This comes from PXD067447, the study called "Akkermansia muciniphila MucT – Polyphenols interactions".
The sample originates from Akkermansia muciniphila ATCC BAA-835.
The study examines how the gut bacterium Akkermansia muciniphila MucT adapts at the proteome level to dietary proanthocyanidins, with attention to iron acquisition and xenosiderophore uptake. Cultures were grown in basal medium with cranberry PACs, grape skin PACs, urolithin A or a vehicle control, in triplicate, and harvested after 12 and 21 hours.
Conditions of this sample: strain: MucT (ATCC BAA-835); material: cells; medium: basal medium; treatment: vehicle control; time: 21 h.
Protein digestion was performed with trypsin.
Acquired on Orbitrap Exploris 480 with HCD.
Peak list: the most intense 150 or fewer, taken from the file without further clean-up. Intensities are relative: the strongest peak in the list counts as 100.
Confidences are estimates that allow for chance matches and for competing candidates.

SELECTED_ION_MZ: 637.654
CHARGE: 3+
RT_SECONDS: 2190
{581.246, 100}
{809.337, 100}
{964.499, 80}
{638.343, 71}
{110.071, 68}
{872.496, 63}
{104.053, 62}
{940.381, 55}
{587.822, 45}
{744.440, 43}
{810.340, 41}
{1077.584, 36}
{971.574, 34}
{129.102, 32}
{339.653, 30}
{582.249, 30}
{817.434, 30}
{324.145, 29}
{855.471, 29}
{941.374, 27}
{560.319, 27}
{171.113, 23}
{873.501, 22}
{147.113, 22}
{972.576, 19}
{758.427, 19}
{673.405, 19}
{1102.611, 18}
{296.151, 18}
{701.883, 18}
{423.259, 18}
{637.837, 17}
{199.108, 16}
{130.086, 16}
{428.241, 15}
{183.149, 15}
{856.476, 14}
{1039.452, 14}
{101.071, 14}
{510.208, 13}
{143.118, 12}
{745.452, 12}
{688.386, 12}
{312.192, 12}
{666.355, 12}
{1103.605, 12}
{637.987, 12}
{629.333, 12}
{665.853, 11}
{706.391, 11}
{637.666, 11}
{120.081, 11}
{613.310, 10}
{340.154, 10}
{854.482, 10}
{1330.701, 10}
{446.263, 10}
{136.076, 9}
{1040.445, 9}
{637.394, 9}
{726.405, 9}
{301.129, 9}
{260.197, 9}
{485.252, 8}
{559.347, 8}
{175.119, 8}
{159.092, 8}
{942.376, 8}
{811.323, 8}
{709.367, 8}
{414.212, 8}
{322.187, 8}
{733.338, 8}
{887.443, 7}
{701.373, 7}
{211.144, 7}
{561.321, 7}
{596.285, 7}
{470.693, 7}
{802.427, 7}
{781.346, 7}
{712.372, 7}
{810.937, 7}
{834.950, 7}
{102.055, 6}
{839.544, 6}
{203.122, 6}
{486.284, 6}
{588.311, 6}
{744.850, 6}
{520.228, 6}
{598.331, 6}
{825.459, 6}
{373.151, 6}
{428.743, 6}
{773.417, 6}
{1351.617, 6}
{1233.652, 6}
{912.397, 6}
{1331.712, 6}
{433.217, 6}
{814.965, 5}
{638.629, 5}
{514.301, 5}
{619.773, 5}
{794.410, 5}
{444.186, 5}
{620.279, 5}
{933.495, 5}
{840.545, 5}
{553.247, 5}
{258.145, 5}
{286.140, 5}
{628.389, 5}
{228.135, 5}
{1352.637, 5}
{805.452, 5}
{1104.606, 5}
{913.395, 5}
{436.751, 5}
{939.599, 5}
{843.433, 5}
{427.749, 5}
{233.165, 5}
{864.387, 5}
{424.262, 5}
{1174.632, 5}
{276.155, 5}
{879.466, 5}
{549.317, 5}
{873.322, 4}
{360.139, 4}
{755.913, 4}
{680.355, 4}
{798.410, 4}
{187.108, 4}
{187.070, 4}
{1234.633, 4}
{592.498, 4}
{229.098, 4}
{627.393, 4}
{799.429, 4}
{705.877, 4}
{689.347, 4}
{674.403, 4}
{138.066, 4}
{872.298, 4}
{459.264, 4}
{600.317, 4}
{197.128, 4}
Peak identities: 147.113 [y1 +K] | 260.197 [y2 +L] | 423.259 [y3 +Y] | 560.319 [y4 +H] | 673.405 [y5 +L] | 744.440 [y6 +A] | 872.496 [y7 +Q] | 436.751 [y7 2+] | 971.574 [y8 +V] | 486.284 [y8 2+] | 1102.611 [y9 +M] | 1233.652 [y10 +M] | 1330.701 [y11 +P] | 665.853 [y11 2+] | 701.373 [y12 2+ +A] | 794.410 [y14 2+ +GE] | 887.443 [y15 2+ +W] | 324.145 [b2 +HW] | 510.208 [b4 +GE] | 581.246 [b5 +A] | 339.653 [b6 2+ +P] | 809.337 [b7 +M] | 940.381 [b8 +M] | 470.693 [b8 2+] | 1039.452 [b9 +V] | 520.228 [b9 2+] | 619.773 [b11 2+ +QA] | 1351.617 [b12 +L] | 744.850 [b13 2+ +H] | 129.102 [y1-H2O] | 130.086 [y1-NH3] | 855.471 [y7-NH3] | 428.241 [y7-NH3 2+] | 296.151 [a2] | 781.346 [a7] | 187.070 [int(GE)] | 228.135 [int(VQ)] | 229.098 [int(PM)] | 301.129 [int(HY)] | 322.187 [int(ALH)] | 360.139 [int(PMM)] | 373.151 [int(WGE)] | 414.212 [int(LHY)] | 444.186 [int(WGEA)] | 485.252 [int(ALHY)] | 101.071 [immonium Q] | 102.055 [immonium E] | 104.053 [immonium M] | 110.071 [immonium H] | 136.076 [immonium Y] | 159.092 [immonium W] | 340.154 [b6 2+ iso1] | 424.262 [y3 iso1] | 428.743 [y7-NH3 2+ iso1] | 561.321 [y4 iso1] | 582.249 [b5 iso1] | 620.279 [b11 2+ iso1] | 666.355 [y11 2+ iso1] | 674.403 [y5 iso1] | 810.340 [b7 iso1] | 856.476 [y7-NH3 iso1] | 873.501 [y7 iso1] | 972.576 [y8 iso1] | 1103.605 [y9 iso1] | 1104.606 [y9 iso2] | 1331.712 [y11 iso1]
Candidate: HWGEAPMMVQALHYLK, probability 0.99
Calculated monoisotopic mass: 1909.9331 Da
Cleavages seen: 14 of 15
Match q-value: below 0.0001
Observed mass: 1909.940 Da
Likely also present: TPIFEELGIEK/2 at m/z 638.35, with 199.108 [b2] | 276.155 [y2] | 312.192 [b3] | 446.263 [y4] | 459.264 [b4] | 559.347 [y5] | 688.386 [y6] | 817.434 [y7] | 964.499 [y8] | 1077.584 [y9] | 1174.632 [y10]